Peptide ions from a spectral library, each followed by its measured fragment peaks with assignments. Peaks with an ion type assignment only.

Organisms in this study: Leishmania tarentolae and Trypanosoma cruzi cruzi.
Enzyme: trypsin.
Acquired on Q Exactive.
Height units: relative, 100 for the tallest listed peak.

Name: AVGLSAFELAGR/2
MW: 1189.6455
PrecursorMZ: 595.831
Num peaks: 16
86.10 32 imm(L/I)
120.08 10 imm(F)
143.12 97 a2
171.11 52 b2
175.12 8 y1
201.12 7 internal-LS
228.13 53 b3
232.14 8 y2
303.18 9 y3
416.26 22 y4
545.30 19 y5
692.38 47 y6
763.42 45 y7
850.44 100 y8
963.52 18 y9
1020.55 91 y10
Certainty: near certain